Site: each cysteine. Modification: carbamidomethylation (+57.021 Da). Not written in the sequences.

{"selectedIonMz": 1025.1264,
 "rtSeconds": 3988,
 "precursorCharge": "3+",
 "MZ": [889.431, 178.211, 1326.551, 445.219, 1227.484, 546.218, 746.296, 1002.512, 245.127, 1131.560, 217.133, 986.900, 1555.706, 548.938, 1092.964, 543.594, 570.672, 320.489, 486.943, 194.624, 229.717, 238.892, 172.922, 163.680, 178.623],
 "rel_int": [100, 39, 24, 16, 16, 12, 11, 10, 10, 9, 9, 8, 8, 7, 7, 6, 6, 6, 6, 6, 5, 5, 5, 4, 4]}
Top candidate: YRTDNGEEFDVPFADDAEIPGTWLCR
P(correct): 60%
Other possibilities: anything else [40%]
Explained peaks:
- y7, 889.431
- b11, 1326.551
- y7²⁺, 445.219
- b10, 1227.484
- int(PFADD), 546.218
- y8, 1002.512
- int(PF), 245.127
- y9, 1131.560
- int(PF-CO), 217.133
- b19²⁺, 1092.964

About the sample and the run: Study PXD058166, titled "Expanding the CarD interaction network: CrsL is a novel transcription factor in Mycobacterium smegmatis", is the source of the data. Sample: Mycolicibacterium smegmatis. Sample conditions: material: cells; genotype: CarD-FLAG; treatment: anhydrotetracycline induction; dose: 1 ng/mL anhydrotetracycline; time: exponential phase (6 h); medium: Middlebrook 7H9 with 0.2% glycerol and 0.05% Tween 80; extract: anti-FLAG immunoprecipitation eluate. The protein sample was treated with trypsin for digestion. The mass spectrometer used was Orbitrap Fusion Lumos, with HCD as the fragmentation method.